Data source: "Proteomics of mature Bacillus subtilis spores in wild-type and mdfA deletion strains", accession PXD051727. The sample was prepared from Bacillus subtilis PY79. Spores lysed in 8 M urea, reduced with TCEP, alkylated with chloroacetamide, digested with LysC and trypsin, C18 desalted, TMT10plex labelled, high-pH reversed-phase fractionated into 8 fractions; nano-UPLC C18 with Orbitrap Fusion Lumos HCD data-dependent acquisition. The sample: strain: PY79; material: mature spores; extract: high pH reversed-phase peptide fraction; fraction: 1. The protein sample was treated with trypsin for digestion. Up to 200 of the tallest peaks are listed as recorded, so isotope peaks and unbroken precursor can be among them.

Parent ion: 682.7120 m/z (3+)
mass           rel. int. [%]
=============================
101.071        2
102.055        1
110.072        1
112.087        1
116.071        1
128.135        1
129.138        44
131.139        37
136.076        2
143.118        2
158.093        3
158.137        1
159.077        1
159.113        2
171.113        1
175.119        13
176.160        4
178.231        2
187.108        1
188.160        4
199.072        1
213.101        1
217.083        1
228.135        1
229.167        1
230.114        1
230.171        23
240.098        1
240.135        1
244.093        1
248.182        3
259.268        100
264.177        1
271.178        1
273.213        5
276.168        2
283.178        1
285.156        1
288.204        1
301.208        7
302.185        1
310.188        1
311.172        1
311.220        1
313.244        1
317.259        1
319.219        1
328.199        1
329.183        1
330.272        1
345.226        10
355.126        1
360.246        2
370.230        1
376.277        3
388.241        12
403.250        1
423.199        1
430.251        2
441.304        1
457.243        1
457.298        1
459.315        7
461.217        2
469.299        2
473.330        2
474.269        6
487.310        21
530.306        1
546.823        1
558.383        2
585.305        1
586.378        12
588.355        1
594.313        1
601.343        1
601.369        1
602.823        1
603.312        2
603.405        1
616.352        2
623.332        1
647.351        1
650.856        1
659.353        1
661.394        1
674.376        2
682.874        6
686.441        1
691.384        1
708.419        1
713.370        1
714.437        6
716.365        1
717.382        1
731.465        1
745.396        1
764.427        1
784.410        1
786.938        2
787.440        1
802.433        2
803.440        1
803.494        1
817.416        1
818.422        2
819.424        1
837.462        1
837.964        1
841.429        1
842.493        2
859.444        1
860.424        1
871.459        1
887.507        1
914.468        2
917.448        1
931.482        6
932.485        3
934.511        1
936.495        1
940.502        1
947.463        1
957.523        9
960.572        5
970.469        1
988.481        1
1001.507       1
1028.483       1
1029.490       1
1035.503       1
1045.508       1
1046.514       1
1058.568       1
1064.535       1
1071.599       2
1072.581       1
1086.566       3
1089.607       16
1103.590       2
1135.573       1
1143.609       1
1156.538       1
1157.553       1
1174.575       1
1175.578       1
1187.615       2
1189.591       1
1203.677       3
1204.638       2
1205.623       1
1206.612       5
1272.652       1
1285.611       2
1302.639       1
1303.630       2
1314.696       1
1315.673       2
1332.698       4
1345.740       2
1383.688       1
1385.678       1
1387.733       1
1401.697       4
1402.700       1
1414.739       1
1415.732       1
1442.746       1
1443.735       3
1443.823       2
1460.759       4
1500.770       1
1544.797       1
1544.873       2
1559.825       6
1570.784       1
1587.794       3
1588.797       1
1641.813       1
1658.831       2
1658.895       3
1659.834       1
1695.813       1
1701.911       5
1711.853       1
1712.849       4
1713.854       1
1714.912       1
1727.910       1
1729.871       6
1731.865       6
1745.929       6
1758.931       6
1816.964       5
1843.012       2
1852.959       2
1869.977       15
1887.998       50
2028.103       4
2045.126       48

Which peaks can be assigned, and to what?
y1 175.119, y2 288.204, y3 345.226, y4 474.269, y5 603.312, y6 960.572, y7 1089.607, y8 1204.638, y8++ 602.823, y9 1332.698, y10 1460.759, y11 1559.825, y12 1658.895, y13 1745.929, b1 301.208, b2 388.241, b3 487.310, b4 586.378, b5 714.437, b6 842.493, b7 957.523, b8 1086.566, b9 1443.823, b10++ 786.938, b11 1701.911, b12 1758.931, y1-NH3 158.093, y2-NH3 271.178, y3-NH3 328.199, y4-NH3 457.243, y5-H2O 585.305, y7-H2O 1071.599, y7-NH3 1072.581, y8-NH3 1187.615, y8-NH3++ 594.313, y9-H2O 1314.696, y9-NH3 1315.673, y10-H2O 1442.746, y10-NH3 1443.735, y13-H2O 1727.910, b2-H2O 370.230, b3-H2O 469.299, b7-NH3 940.502, b12-NH3++ 871.459, a1 273.213, a2 360.246, a3 459.315, a4 558.383, a5 686.441, a8 1058.568, internal EK(tmt)E 616.352, internal EK(tmt)EE 745.396, Q immonium 101.071, E immonium 102.055, R-NH3 immonium 112.087, tag ion 230.171, reporter 128.135, reporter 129.138, reporter 131.139, b10++ isotope 787.440

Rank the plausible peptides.
1. (tmt)-ASVVQQDEK(tmt)EEGIR: very high

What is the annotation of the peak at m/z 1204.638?
m/z 1204.638 corresponds to y8, i.e. the last 8 residues (DEKEEGIR), charge 1+.